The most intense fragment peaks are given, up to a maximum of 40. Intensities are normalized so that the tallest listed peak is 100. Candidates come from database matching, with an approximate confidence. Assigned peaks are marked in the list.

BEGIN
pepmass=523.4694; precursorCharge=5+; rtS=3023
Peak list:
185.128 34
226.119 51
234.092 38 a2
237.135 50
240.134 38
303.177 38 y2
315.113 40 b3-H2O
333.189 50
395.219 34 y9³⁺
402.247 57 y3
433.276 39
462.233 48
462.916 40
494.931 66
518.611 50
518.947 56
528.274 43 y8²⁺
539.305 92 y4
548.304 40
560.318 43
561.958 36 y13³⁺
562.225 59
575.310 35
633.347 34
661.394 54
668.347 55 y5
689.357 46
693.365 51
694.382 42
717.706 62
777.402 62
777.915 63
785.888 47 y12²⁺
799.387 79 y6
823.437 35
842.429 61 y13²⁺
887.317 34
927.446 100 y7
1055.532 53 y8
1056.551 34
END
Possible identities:
  C(cam)TALQDKLLEEEKKQMEHVQR (confident, 99%)
PTMs: carbamidomethylation on C1
Theoretical neutral mass: 2612.3051 Da
Intensity explained: 39%
Backbone bonds with an ion: 10 of 20
Taxon: Homo sapiens
Neutral mass: 2612.311 Da
Order taken from the database: C1-L8, Q20-R21

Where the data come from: The sample material stems from Homo sapiens. Experimental condition: material: cultured colon cancer cells; method: Q Exactive LC-MS/MS. Proteins were proteolysed with trypsin. The fragmentation method was HCD.